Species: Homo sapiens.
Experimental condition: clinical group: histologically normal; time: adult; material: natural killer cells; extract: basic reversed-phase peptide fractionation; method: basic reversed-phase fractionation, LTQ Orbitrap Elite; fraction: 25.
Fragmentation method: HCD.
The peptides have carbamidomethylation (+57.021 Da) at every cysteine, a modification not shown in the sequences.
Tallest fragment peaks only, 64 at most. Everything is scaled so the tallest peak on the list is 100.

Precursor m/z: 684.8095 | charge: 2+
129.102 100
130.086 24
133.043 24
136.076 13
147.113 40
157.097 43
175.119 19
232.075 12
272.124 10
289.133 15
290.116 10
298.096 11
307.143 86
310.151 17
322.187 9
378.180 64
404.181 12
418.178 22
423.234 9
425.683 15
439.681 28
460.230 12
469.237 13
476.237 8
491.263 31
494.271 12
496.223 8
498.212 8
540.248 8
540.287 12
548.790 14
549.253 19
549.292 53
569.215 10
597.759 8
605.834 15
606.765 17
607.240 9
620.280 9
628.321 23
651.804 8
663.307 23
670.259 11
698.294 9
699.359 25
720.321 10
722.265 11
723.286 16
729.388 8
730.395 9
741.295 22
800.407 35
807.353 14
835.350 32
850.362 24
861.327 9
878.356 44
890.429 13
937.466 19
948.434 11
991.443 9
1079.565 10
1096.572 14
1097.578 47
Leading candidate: [Carbamyl]-IDCHTAHIACK
Certainty: tentative, 50%
Competing matches: [Carbamyl]-LDCHTAHIACK (tentative, 50%)
These differ only by I and L, which have the same mass.
Peak labels, assuming the first: 129.102 a1, 130.086 y1-NH3, 133.043 imm C(cam), 147.113 y1, 157.097 b1, 232.075 int AC, 272.124 b2, 289.133 y2-H2O, 290.116 y2-NH3, 298.096 int CH, 307.143 y2, 310.151 int HTA, 322.187 int AHI, 378.180 y3, 423.234 int TAHI, 439.681 b7++, 460.230 y8-H2O++, 469.237 y8++, 491.263 y4, 496.223 b8++, 540.248 y9-H2O++, 549.253 y9++, 569.215 b4, 597.759 y10-H2O++, 606.765 y10++, 628.321 y5, 670.259 b5, 699.359 y6, 723.286 b6-H2O, 741.295 b6, 800.407 y7, 850.362 a7, 878.356 b7, 937.466 y8, 991.443 b8